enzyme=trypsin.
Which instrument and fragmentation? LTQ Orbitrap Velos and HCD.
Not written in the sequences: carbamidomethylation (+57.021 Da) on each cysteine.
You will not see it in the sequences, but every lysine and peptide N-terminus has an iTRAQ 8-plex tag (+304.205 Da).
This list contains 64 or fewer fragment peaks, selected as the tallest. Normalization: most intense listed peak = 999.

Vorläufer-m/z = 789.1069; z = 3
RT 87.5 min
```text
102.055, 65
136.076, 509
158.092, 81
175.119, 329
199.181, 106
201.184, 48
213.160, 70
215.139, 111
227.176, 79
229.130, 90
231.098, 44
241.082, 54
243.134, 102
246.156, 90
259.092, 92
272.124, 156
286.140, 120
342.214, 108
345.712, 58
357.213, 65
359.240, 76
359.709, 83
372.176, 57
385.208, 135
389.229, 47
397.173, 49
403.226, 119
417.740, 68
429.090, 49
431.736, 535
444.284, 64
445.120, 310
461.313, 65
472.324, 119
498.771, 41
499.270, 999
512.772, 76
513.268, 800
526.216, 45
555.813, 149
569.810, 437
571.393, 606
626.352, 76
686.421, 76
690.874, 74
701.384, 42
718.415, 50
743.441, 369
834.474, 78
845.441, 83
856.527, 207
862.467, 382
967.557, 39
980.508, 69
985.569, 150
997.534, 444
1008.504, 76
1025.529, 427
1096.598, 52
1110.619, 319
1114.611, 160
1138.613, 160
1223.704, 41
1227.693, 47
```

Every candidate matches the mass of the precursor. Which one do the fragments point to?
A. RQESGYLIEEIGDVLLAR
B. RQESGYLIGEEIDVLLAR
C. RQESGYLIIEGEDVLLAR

The answer is A. b and y ions matched in the spectrum: 23 for A, 19 for B and 19 for C.

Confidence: 0.99
Fragment assignments: 175.119 (y1 +R); 246.156 (y2 +A); 359.240 (y3 +L); 472.324 (y4 +L); 571.393 (y5 +V); 686.421 (y6 +D); 743.441 (y7 +G); 856.527 (y8 +I); 985.569 (y9 +E); 1114.611 (y10 +E); 1227.693 (y11 +I); 461.313 (b1 +R); 718.415 (b3 +QE); 359.709 (b3(2+)); 403.226 (b4(2+) +S); 862.467 (b5 +G); 431.736 (b5(2+)); 1025.529 (b6 +Y); 513.268 (b6(2+)); 1138.613 (b7 +L); 569.810 (b7(2+)); 626.352 (b8(2+) +I); 690.874 (b9(2+) +E); 158.092 (y1-NH3); 229.130 (y2-NH3); 342.214 (y3-NH3); 967.557 (y9-H2O); 1096.598 (y10-H2O); 701.384 (b3-NH3); 845.441 (b5-NH3); 1008.504 (b6-NH3); 834.474 (a5); 997.534 (a6); 1110.619 (a7); 199.181 (internal LI-CO); 213.160 (internal VL); 215.139 (internal IE-CO); 227.176 (internal LI); 231.098 (internal EE-CO); 241.082 (internal EE-H2O); 243.134 (internal IE); 259.092 (internal EE); 272.124 (internal GDV); 286.140 (internal IGD); 372.176 (internal IEE); 385.208 (internal IGDV); 102.055 (immonium E); 136.076 (immonium Y)